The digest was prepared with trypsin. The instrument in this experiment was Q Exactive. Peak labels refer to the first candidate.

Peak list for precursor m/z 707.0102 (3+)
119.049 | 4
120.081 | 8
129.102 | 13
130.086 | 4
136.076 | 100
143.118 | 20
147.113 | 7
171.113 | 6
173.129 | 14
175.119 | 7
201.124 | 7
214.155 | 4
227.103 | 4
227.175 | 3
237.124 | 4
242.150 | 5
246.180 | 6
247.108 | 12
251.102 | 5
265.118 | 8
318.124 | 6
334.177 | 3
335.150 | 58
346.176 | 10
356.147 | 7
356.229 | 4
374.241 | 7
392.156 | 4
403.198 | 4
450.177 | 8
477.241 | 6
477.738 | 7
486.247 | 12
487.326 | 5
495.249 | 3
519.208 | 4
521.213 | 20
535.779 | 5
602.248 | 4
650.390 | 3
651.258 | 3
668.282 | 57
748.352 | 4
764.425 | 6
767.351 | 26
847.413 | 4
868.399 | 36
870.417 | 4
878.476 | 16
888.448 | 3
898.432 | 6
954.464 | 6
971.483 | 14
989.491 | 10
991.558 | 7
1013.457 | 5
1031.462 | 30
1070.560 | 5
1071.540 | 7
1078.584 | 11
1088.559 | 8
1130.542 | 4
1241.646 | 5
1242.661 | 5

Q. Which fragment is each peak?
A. 136.08 is Y immonium, 335.15 is y2, 668.28 is y5, 868.40 is y7, 1031.46 is y8, 767.35 is y6, 521.21 is y4, 971.48 is b8-H2O, 173.13 is int. TV-CO, 247.11 is int. YT-H2O, 486.25 is b8-H2O(2+), 989.49 is b8, 120.08 is F immonium, 1088.56 is b9, 265.12 is int. YT, 450.18 is y3, 175.12 is y1, 1071.54 is b9-NH3, 201.12 is int. TV, 356.15 is int. PEE, 318.12 is y2-NH3, 1070.56 is b9-H2O, 1013.46 is y8-H2O, 242.15 is b2, 535.78 is b9-H2O(2+), 214.16 is a2, 237.12 is int. YT-CO, 227.10 is int. PE, 519.21 is int. PEEY, 888.45 is b7, 651.26 is y5-NH3, 495.25 is b8(2+)

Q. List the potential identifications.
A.
- QLKPEEYTVYTVFADC(cam)R (prob. 99%)